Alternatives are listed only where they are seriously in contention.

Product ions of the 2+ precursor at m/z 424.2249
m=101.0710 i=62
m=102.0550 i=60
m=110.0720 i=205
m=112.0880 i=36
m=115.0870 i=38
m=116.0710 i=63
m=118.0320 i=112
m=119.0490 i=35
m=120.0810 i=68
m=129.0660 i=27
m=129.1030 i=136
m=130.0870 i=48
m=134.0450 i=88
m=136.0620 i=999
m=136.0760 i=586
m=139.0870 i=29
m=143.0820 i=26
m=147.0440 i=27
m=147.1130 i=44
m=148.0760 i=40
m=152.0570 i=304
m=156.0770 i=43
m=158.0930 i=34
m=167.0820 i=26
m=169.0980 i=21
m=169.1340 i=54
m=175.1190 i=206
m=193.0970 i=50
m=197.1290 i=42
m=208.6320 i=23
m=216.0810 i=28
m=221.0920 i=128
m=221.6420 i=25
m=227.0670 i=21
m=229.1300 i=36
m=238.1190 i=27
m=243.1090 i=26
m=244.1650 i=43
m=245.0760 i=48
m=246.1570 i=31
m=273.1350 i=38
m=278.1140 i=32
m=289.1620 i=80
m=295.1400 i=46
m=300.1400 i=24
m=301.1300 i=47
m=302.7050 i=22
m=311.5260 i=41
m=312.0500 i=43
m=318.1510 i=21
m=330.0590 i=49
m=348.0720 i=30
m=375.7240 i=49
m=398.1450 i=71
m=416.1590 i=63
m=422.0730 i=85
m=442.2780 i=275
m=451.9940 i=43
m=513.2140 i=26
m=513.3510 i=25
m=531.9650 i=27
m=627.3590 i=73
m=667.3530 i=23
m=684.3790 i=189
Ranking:
* YGGQPVAR - 99%
Chemical formula: C37H58N12O11
Calculated monoisotopic mass: 846.4348 Da
Mass error: +0.5 ppm
Intensity explained: 34%
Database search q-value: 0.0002
Protein match: Mitochondrial carrier protein (NCU03561, Q1K4V9)
Species: Neurospora crassa
Order not fixed by the main ion series: P5-V6
Peak annotations: immonium Y = 136.0760; y4 = 442.2780; y1 = 175.1190; y7 = 684.3790; b2 = 221.0920; y6 = 627.3590; immonium Q = 101.0710; a2 = 193.0970; y2-NH3 = 229.1300; immonium R-NH3 = 112.0880; y1-NH3 = 158.0930; b3 = 278.1140; y2 = 246.1570; internal GGQ = 243.1090; y4++ = 221.6420; y7-NH3 = 667.3530

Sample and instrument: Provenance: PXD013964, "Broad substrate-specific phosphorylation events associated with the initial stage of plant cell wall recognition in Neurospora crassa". The sample material stems from Neurospora crassa. Sample conditions: strain: FGSC 2489; genotype: wild type; medium: Vogel's salts, pre-grown on 2% sucrose; treatment: glucomannodextrins; dose: 2 mM; time: 2 minute; extract: IMAC phosphopeptide enrichment. The proteins had been digested by trypsin. The data come from Q Exactive.